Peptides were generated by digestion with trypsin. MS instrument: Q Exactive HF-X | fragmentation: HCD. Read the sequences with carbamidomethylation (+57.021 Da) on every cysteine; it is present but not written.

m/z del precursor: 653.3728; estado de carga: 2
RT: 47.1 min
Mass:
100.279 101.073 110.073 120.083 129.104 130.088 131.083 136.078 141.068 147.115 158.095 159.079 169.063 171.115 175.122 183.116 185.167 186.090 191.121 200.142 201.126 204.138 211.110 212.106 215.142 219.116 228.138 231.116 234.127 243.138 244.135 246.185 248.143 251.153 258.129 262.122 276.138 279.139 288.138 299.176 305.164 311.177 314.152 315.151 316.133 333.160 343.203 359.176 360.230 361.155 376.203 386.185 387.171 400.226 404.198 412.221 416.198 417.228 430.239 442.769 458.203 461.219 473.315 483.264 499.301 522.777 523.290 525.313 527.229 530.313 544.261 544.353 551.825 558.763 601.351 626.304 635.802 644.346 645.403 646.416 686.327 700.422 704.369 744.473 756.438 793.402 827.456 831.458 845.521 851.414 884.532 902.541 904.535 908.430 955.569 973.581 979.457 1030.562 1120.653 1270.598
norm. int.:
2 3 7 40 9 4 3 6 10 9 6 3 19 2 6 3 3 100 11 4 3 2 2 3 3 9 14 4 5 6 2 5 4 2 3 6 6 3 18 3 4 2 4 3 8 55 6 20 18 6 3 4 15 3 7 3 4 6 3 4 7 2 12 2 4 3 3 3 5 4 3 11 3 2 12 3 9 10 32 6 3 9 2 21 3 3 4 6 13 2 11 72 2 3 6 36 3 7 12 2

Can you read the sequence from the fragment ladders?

Given a precursor m/z of 653.3728 and a charge of 2+, the neutral mass equals 1304.731 Da.

y ladder as read from the C-terminus, with water plus a proton (19.018) as the base:
y1 147.115: +128.097 = K
y2 246.185: +99.070 = V
y3 360.230: +114.045 = N
y4 473.315: +113.085 = L/I
y5 544.353: +71.038 = A
y6 645.403: +101.050 = T
y7 744.473: +99.070 = V
y8 845.521: +101.048 = T
y9 902.541: +57.020 = G
y10 973.581: +71.040 = A
y11 1120.653: +147.072 = F
Intact peptide (MH+) less the final y ion: 185.09 = maybe A + N, or G + Q; order not shown

b ions: N-terminus first, starting mass one proton (1.007):
b2 186.090: +185.083 = maybe A + N, or G + Q; order not shown
b3 333.160: +147.070 = F
b4 404.198: +71.038 = A
b5 461.219: +57.021 = G

Sequence with mass gaps: [gap 185.083]FAGTVTALNVK. I and L are not distinguished.

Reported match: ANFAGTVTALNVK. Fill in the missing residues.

185.083 Da is AN, whose residues add up to 185.080.
Whole peptide: calculated 1304.709 Da, measured 1304.731.

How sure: 99%
Explained peaks: 120.083 [imm(F)] | 129.104 [y1-H2O] | 130.088 [y1-NH3] | 131.083 [int(GT-CO)] | 141.068 [int(GT-H2O)] | 147.115 [y1] | 158.095 [a2] | 159.079 [int(GT)] | 169.063 [b2-NH3] | 183.116 [int(TV-H2O)] | 186.090 [b2] | 191.121 [int(FA-CO)] | 200.142 [int(LN-CO)] | 201.126 [int(TV)] | 219.116 [int(FA)] | 228.138 [int(LN)] | 234.127 [int(NF-CO)] | 246.185 [y2] | 262.122 [int(NF)] | 299.176 [int(ALN)] | 305.164 [a3] | 315.151 [b3-H2O] | 316.133 [b3-NH3] | 333.160 [b3] | 343.203 [y3-NH3] | 360.230 [y3] | 376.203 [a4] | 386.185 [b4-H2O] | 387.171 [b4-NH3] | 400.226 [int(TALN)] | 404.198 [b4] | 442.769 [y9-H2O(2+)] | 461.219 [b5] | 473.315 [y4] | 544.261 [b6-H2O] | 544.353 [y5] | 551.825 [y11-H2O(2+)] | 645.403 [y6] | 744.473 [y7] | 845.521 [y8] | 884.532 [y9-H2O] | 902.541 [y9] | 955.569 [y10-H2O] | 973.581 [y10] | 1120.653 [y11]
Probably mixed in: QFQAMVAIGANR (2+), giving 175.122 [y1] | 276.138 [b2] | 417.228 [y4] | 530.313 [y5] | 601.351 [y6] | 700.422 [y7] | 831.458 [y8] | 1030.562 [y10]